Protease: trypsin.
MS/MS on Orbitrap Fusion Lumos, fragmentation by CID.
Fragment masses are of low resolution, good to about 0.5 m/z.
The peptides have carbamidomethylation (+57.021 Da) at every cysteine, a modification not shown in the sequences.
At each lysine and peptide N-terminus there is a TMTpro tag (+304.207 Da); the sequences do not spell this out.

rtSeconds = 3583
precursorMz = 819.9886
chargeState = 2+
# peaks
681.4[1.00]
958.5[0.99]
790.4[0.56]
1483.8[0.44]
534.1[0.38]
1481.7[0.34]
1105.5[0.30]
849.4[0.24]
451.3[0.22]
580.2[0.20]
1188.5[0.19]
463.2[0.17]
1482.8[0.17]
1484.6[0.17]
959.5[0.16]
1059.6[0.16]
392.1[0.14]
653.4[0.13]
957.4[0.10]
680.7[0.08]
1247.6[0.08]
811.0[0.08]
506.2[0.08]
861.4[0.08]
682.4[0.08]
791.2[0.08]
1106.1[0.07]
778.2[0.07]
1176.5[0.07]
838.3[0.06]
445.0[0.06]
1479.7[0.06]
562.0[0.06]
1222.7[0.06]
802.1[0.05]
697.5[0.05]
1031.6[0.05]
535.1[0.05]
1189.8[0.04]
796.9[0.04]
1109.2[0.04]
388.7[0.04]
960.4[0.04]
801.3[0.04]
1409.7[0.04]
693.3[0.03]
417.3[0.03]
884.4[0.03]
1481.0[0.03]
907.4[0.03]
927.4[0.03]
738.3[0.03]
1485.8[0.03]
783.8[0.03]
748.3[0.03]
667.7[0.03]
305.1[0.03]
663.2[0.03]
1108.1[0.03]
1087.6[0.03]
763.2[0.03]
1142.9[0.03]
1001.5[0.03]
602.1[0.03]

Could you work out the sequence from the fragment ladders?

Precursor record: m/z 819.9886 | charge 2+ | neutral mass 1637.963 Da.

The y series is read from the C-terminus and starts from water plus a proton (19.018):
y1 451.3: +432.3 = K(+304.21)
y2 580.2: +128.9 = E
y3 693.3: +113.1 = L/I
y4 790.4: +97.1 = P
y5 861.4: +71.0 = A
y6 958.5: +97.1 = P
y7 1105.5: +147.0 = F
y8 1176.5: +71.0 = A
y9 1247.6: +71.1 = A
Step from the final y ion to the whole peptide (MH+): 391.4 = S with the terminal +304.21

b series, read from the N-terminus, starting from a proton (1.007):
b1 392.1: +391.1 = S with the terminal +304.21
b2 463.2: +71.1 = A
b3 534.1: +70.9 = A
b4 681.4: +147.3 = F
b5 778.2: +96.8 = P
b6 849.4: +71.2 = A
b8 1059.6: +210.2 = possibly L/I + P (order not shown)
b9 1188.5: +128.9 = E
MH+ less water exceeds the last b ion by 432.5, corresponding to K(+304.21)

This spectrum was matched to SAAFPAPIEK, which has a computed mass of 1637.964 Da. The masses do not tell L from I, so that choice is not read from the ladders.

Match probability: 99%
Peaks accounted for: b(1) at 392.1 | y(1) at 451.3 | b(2) at 463.2 | a(3) at 506.2 | b(3) at 534.1 | b(3) 13C at 535.1 | y(2) at 580.2 | a(4) at 653.4 | b(4)-H2O at 663.2 | b(4) at 681.4 | b(4) 13C at 682.4 | y(3) at 693.3 | b(5) at 778.2 | y(4) at 790.4 | y(4) 13C at 791.2 | p-H2O^2 at 811.0 | b(6) at 849.4 | y(5) at 861.4 | y(6) at 958.5 | y(6) 13C at 959.5 | a(8) at 1031.6 | b(8) at 1059.6 | y(7)-H2O at 1087.6 | y(7) at 1105.5 | y(8) at 1176.5 | b(9) at 1188.5 | y(9) at 1247.6